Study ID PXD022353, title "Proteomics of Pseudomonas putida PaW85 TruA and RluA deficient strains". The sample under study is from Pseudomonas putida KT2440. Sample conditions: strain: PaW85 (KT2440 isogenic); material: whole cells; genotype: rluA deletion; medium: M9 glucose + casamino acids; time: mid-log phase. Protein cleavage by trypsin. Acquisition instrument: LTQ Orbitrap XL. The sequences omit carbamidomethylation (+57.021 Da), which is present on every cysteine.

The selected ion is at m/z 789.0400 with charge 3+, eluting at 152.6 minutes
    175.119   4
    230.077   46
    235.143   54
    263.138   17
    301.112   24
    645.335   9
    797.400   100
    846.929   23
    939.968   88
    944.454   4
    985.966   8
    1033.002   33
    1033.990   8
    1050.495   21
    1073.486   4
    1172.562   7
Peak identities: 175.119 = y1; 797.400 = y16++; 846.929 = y17++; 939.968 = y19++; 1033.002 = y20++; 230.077 = b2; 301.112 = b3; 1050.495 = y10-NH3
Likeliest peptide: DNAWGEVPAGSLTAASSDASFRR (prob. 0.90)
Modified residues: none | Calculated mass: 2364.1095 Da | Source protein: N-acetylmuramate/N-acetylglucosamine kinase (amgK, Q88QT3) | Location: 25-47 | Species: Pseudomonas putida